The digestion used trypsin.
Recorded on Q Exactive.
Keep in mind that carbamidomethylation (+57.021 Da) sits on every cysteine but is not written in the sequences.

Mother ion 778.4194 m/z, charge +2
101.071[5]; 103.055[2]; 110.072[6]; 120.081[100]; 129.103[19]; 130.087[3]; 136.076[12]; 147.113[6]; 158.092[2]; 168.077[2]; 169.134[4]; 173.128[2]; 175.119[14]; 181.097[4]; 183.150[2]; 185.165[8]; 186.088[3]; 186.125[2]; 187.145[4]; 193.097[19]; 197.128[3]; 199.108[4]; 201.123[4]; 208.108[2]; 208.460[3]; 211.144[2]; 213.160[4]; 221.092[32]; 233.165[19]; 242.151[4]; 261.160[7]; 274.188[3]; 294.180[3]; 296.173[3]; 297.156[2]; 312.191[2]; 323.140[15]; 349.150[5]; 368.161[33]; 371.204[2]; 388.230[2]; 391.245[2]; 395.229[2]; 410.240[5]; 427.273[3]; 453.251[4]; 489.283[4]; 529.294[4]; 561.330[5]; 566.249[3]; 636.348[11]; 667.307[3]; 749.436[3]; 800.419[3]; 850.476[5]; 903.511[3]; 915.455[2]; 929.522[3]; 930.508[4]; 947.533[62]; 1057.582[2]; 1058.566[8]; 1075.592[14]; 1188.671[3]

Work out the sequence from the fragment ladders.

Precursor neutral mass is 1554.824 Da (m/z 778.4194, charge state 2+).

For the y series, read from the C-terminus and start from water plus a proton (19.018):
y1 175.119: +156.101 = R
y2 274.188: +99.069 = V
y3 388.230: +114.042 = N
y4 489.283: +101.053 = T
y5 636.348: +147.065 = F
y6 749.436: +113.088 = L/I
y7 850.476: +101.040 = T
y8 947.533: +97.057 = P
y9 1075.592: +128.059 = Q
y10 1188.671: +113.079 = L/I
Gap between the last y ion and the whole peptide (MH+): 367.16 = residues not identified by this step

b series | from N-terminus | start H+ (1.007):
b2 221.092: +220.085 = a gap (could be G + Y, in either order)
b3 368.161: +147.069 = F

Result: [220.085 Da]FLQPTLFTNVR, incomplete where a mass is shown. L stands for leucine or isoleucine, which have the same mass.

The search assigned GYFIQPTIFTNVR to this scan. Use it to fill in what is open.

220.085 Da is GY, whose residues add up to 220.085.
Whole peptide: calculated 1554.819 Da, measured 1554.824.

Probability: 99%
Explained peaks: immonium F at 120.081, y8 at 947.533, b3 at 368.161, b2 at 221.092, a2 at 193.097, internal FI-CO at 233.165, y1 at 175.119, y9 at 1075.592, immonium Y at 136.076, y5 at 636.348, y9-NH3 at 1058.566, internal FI at 261.160, y7 at 850.476, immonium Q at 101.071, internal PT-H2O at 181.097, internal IQ at 242.151, y4 at 489.283, y9-H2O++ at 529.294, internal PT at 199.108, y8-NH3 at 930.508, y8-H2O at 929.522, internal PTI-H2O at 294.180, y10 at 1188.671, y6 at 749.436, y2 at 274.188, y9-H2O at 1057.582, y3-NH3 at 371.204, y3 at 388.230, y1-NH3 at 158.092, internal PTI at 312.191